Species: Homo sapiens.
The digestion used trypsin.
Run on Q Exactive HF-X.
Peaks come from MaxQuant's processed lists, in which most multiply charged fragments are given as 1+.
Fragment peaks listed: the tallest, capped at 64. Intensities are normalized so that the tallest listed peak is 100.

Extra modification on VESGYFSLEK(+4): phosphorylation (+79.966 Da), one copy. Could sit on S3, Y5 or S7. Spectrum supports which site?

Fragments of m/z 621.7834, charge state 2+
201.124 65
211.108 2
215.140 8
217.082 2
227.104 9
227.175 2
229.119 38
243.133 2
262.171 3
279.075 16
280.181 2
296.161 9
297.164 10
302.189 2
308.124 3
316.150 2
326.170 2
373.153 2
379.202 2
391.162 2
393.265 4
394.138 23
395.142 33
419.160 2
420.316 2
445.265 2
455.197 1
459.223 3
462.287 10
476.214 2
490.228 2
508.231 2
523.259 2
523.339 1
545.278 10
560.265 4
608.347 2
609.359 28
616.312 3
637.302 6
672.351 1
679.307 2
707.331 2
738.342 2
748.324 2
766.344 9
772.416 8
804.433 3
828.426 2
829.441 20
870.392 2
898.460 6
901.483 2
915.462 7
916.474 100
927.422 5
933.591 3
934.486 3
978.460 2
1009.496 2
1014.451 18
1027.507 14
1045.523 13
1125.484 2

S7 accounts for y4 at 560.265 and y5 at 707.331, which Y5 cannot do. On the basis of y4 at 560.265, y5 at 707.331 and y7 at 927.422, the site that fits is S7, not S3. The location is S7: VESGYFS(ph)LEK(+4).

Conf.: 99%
Identified fragments:
  280.18 y2
  393.27 y3
  560.27 y4
  707.33 y5
  870.39 y6
  927.42 y7
  1014.45 y8
  229.12 b2
  316.15 b3
  262.17 y2-H2O
  462.29 y4-H3PO4
  609.36 y5-H3PO4
  772.42 y6-H3PO4
  829.44 y7-H3PO4
  916.47 y8-H3PO4
  1045.52 y9-H3PO4
  1125.48 y9-H2O
  523.26 y9-H3PO4++
  211.11 b2-H2O
  201.12 a2
  215.14 int(LE-CO)
  217.08 int(ES)
  243.13 int(LE)
  308.12 int(SGY)
  455.20 int(SGYF)